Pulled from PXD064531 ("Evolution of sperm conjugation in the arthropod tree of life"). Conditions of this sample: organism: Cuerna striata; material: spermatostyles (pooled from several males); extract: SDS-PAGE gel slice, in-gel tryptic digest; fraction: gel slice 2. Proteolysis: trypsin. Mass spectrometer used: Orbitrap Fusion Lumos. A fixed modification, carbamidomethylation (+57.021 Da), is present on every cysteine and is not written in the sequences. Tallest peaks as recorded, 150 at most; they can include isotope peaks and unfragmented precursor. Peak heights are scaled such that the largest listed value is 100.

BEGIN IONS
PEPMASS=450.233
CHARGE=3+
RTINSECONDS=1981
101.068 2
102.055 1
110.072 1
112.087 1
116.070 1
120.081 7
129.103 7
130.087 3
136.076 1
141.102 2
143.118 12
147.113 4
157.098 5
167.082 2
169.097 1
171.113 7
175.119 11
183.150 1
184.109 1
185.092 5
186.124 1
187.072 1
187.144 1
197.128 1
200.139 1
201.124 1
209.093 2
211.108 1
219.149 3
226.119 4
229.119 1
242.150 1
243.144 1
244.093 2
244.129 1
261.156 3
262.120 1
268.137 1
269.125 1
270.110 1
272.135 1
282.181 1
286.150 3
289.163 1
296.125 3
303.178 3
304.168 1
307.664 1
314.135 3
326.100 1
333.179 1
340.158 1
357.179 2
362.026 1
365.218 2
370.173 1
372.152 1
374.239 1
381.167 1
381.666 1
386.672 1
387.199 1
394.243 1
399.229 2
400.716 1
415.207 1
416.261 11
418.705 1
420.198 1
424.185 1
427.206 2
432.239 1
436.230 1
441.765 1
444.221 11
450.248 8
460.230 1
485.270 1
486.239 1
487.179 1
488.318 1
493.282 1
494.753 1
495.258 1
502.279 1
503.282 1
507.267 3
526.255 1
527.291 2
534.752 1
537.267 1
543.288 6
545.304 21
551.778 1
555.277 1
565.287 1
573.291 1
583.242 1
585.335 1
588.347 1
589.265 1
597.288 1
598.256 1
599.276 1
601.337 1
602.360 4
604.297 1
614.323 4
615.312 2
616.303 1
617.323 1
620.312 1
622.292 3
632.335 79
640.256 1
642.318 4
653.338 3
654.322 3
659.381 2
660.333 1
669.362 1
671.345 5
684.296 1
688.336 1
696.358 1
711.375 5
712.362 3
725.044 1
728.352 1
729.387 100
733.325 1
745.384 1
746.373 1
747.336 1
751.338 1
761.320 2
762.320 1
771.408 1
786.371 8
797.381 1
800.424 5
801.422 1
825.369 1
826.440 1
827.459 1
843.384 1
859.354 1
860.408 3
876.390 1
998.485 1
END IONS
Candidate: VFNKDQNEINK - high, 90%
Mods: none; Molecular formula: C58H93N17O20; Bond coverage: 8 of 10; Protein match: Hemocyanin C-terminal domain-containing protein (g.21748, A0A1B6F5E8); Protein positions: 255-265; Precursor neutral mass: 1347.677 Da; Order not fixed by the main ion series: V1-F2, N7-E8
Peak labels: 147.113 is y1, 261.156 is y2, 374.239 is y3, 617.323 is y5, 745.384 is y6, 860.408 is y7, 494.753 is y8++, 551.778 is y9++, 604.297 is b5, 129.103 is y1-H2O, 130.087 is y1-NH3, 244.129 is y2-NH3, 485.270 is y4-H2O, 243.144 is y4-H2O++, 728.352 is y6-NH3, 843.384 is y7-NH3, 486.239 is y8-NH3++, 616.303 is y10-H2O++, 219.149 is a2, 102.055 is imm E, 120.081 is imm F